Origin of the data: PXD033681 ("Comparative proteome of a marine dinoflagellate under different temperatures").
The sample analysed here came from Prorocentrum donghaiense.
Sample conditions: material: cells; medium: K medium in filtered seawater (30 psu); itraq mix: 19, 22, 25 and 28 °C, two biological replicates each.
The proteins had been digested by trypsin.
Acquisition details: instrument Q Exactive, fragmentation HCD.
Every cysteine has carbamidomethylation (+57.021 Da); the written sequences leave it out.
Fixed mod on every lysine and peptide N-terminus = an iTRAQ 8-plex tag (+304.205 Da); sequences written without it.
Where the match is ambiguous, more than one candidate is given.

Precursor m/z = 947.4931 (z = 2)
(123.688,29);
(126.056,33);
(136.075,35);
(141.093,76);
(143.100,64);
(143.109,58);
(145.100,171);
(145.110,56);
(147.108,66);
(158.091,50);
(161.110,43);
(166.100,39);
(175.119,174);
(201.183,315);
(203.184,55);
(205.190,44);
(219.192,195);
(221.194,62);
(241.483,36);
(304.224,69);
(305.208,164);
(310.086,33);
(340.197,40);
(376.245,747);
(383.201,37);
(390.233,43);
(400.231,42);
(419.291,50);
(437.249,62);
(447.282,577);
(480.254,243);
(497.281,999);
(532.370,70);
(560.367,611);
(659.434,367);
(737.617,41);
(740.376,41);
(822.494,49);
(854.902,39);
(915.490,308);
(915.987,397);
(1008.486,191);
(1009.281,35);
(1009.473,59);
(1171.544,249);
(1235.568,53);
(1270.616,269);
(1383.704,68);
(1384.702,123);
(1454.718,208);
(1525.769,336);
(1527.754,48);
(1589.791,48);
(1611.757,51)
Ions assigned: 136.075 Y immonium; 158.091 y1-NH3; 175.119 y1; 305.208 tag ion; 376.245 b1; 383.201 y4-NH3; 400.231 y4; 419.291 a2; 447.282 b2; 480.254 y5-NH3; 497.281 y5; 532.370 a3; 560.367 b3; 659.434 b4; 740.376 y7; 822.494 b5; 915.490 precursor-CH4SO^2; 915.987 precursor-CH4SO^2+i; 1008.486 y10-CH4SO; 1171.544 y11-CH4SO; 1235.568 y11; 1270.616 y12-CH4SO
Sequences that fit:
  AALVYGQM(ox)NEPPGAR 99%
Mods: oxidation on M8 | Matched intensity: 68% | Cleavages seen: 9 of 14 | Order not fixed by the main ion series: G6-M8, N9-E10, P12-A14